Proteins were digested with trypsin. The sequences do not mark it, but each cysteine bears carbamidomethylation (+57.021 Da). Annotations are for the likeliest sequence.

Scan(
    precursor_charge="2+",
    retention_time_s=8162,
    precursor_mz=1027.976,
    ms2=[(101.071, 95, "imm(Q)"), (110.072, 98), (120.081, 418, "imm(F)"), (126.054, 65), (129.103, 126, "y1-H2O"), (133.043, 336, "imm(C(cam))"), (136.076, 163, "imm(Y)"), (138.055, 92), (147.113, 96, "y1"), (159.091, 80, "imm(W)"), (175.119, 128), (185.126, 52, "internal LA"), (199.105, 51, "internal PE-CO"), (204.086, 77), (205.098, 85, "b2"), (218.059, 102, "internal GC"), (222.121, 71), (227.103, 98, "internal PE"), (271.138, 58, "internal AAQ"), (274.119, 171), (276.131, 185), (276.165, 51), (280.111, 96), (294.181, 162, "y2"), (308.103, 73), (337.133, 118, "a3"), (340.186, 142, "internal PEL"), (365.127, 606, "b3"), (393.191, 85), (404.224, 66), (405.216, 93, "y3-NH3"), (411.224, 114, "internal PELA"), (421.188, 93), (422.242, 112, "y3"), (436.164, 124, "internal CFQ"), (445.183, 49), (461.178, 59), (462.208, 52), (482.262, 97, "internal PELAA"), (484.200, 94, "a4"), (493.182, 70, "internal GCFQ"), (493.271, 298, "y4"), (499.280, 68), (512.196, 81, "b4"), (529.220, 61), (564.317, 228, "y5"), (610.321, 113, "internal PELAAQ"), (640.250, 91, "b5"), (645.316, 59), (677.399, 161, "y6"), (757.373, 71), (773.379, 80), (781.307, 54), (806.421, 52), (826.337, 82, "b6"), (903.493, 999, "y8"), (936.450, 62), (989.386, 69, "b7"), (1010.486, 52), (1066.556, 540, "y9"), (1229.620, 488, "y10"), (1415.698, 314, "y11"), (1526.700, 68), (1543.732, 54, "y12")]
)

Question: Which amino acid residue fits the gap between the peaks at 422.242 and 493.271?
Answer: The gap equals 71.029 and corresponds to alanine (A), which has a residue mass of 71.037.

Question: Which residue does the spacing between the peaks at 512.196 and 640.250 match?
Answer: The gap is 128.054, which matches glutamine (Q), residue mass 128.059.

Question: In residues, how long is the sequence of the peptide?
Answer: It contains 16 residues.

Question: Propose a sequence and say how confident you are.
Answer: FGCFQWYYPELAAQFK
ID confidence: very high

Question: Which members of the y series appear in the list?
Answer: y1, y2, y3, y4, y5, y6, y8, y9, y10, y11 and y12.

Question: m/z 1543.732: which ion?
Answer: The peak at m/z 1543.732 is assigned to y12, which represents the last 12 residues (QWYYPELAAQFK), charge 1+.

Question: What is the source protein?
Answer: Protein XRP2 (Rp2, Q9EPK2), residues 142 to 157.

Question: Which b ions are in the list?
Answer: b2, b3, b4, b5, b6 and b7.